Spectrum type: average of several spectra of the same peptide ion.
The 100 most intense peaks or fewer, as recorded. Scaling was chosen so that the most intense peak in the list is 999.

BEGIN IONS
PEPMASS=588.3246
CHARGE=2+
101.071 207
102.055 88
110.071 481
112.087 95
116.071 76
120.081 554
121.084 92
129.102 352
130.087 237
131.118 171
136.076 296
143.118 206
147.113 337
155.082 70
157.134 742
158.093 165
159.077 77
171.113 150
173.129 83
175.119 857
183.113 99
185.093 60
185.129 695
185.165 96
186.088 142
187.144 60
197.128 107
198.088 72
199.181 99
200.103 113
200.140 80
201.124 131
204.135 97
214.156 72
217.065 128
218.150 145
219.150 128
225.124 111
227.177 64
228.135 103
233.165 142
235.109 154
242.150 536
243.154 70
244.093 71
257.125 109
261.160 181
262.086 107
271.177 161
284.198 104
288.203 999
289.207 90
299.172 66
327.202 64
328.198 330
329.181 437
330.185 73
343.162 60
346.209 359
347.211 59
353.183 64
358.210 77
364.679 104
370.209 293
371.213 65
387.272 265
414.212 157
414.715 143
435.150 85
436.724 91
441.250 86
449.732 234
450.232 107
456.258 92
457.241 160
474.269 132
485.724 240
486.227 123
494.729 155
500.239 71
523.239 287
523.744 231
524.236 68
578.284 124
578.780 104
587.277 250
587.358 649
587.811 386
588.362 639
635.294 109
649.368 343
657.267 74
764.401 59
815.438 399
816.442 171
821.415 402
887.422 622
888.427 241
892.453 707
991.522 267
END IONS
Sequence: ALVAGDFDVLR, probability 0.99
Formula: C53H86N14O16
Calculated monoisotopic mass: 1174.6346 Da
Order not fixed by the main ion series: A1-L2, F7-D8
Fragment matches: imm. R-NH3 112.087; imm. F 120.081; imm. F iso1 121.084; a(2) 157.134; y(1)-NH3 158.093; y(1) 175.119; b(2) 185.129; internal VAG 228.135; internal AGD 244.093; y(2)-NH3 271.177; b(3) 284.198; y(2) 288.203; y(2) iso1 289.207; internal VAGD 343.162; y(3) 387.272; internal GDFD 435.150; y(5) 649.368; y(6) 764.401; y(7) 821.415; y(8) 892.453; y(9) 991.522

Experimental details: The sample comes from Escherichia coli. The technique used to fragment the peptides was HCD.